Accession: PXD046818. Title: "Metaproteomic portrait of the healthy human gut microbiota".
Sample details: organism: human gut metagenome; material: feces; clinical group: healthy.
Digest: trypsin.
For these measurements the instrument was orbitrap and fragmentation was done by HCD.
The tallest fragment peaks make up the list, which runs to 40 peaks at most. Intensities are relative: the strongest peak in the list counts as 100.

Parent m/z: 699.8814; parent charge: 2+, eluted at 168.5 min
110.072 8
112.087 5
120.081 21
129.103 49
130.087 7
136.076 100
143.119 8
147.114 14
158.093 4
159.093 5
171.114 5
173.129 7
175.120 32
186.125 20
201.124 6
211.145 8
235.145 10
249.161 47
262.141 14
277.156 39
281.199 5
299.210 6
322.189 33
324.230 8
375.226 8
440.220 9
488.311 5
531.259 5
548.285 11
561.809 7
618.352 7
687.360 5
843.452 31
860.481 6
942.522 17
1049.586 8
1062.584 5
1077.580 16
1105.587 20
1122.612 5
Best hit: YLYVGVRPEFR
Est. probability: 99%
Other candidates: nothing close
Modifications: none; Chemical formula: C67H99N17O16; Matched intensity: 68%; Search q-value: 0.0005; Precursor neutral mass: 1397.748 Da; Order not shown by the fragments: G5-R7, P8-E9
Fragment annotation:
ion	m/z
Imm-R-NH3	112.087
Imm-F	120.081
Imm-Y	136.076
y(1)-NH3	158.093
y(1)	175.120
a(2)	249.161
b(2)	277.156
y(2)	322.189
b(3)	440.220
y(4)-NH3	531.259
y(4)	548.285
y(9)++	561.809
y(10)++	618.352
y(5)-NH3	687.360
y(7)-NH3	843.452
y(7)	860.481
y(8)-NH3	942.522
a(9)	1049.586
b(9)	1077.580
y(9)-NH3	1105.587
y(9)	1122.612